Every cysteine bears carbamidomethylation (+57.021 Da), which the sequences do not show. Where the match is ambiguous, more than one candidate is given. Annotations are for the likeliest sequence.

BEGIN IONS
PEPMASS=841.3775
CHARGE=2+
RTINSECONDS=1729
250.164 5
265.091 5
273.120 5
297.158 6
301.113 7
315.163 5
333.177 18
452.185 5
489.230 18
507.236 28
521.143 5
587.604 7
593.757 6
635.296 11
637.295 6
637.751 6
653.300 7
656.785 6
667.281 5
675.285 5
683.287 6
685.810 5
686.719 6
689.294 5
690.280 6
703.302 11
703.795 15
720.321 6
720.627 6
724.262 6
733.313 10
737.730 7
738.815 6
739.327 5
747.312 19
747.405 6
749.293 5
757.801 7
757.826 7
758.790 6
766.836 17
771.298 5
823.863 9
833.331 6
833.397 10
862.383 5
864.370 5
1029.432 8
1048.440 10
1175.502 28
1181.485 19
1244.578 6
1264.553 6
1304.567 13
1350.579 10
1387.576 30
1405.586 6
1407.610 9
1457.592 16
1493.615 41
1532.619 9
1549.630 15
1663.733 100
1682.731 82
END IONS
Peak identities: y4 = 333.177 | y6 +SS = 507.236 | y7 +Q = 635.296 | y14 = 1405.586 | y14 2+ = 703.302 | b10 = 1175.502 | b12 2+ +SS = 675.285 | b13 2+ +G = 703.795 | b14 +S = 1493.615 | b14 2+ = 747.312 | y4-H2O = 315.163 | y6-H2O = 489.230 | y14-H2O = 1387.576 | b9-H2O = 1029.432 | b15-H2O = 1532.619
Assignment: YLTGSDHSWQSSGSGL, probability 99%
PTMs: none
Chemical formula: C72H104N20O27
Explained intensity: 32%
Backbone bonds with an ion: 6 of 15
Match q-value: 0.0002
From protein: Outer membrane protein (CCNA_03609, A0A0H3CCM9)
Organism: Caulobacter vibrioides
Residues whose order the peaks leave open: Y1-L2, T3-W9, G15-L16

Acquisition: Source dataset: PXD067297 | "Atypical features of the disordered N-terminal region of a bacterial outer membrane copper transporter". This sample is of Caulobacter vibrioides NA1000 origin. The sample: strain: NA1000; medium: PYE. Enzymatic digestion was performed using trypsin. Source instrument: timsTOF Pro.